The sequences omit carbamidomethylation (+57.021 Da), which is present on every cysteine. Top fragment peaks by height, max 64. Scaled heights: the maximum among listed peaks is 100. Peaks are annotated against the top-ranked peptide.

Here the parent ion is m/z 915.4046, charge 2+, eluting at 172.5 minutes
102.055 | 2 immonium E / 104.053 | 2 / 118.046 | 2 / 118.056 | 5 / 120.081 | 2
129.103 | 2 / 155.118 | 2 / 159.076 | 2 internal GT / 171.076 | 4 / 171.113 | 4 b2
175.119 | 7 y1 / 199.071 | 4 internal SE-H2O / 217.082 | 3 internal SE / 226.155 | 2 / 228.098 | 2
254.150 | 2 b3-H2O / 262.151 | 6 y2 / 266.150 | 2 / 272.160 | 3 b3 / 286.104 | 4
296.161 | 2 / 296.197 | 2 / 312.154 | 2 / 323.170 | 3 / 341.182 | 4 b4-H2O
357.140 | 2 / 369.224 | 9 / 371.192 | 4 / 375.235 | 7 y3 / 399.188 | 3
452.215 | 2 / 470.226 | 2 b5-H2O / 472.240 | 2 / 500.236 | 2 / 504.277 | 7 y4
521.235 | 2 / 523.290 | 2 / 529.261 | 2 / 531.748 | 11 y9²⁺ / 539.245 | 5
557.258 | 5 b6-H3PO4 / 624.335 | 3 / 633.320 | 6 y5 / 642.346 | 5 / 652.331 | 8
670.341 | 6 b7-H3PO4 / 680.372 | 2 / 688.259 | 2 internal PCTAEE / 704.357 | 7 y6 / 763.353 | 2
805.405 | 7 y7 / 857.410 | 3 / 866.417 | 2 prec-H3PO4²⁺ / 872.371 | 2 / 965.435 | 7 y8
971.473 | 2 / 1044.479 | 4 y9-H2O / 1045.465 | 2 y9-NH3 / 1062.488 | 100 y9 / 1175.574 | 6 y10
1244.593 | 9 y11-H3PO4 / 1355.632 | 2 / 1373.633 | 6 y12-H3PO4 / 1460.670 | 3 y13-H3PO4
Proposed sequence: LGTSES[Phospho]LPCTAEELSR (90%) or LGTS[Phospho]ESLPCTAEELSR (5%)
PTMs: phosphorylation on S6; Chemical formula: C71H121N20O32PS; Theoretical neutral mass: 1828.7914 Da; Error: +1.8 ppm; Intensity explained: 70%; Precursor neutral mass: 1828.795 Da; Order not fixed by the main ion series: L1-G2, S4-S6

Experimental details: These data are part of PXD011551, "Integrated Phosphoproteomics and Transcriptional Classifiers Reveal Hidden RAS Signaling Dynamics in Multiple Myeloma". Sample: Homo sapiens. Enzymatic digestion was performed using trypsin. Mass spectrometer: Q Exactive Plus. Fragmentation method: HCD.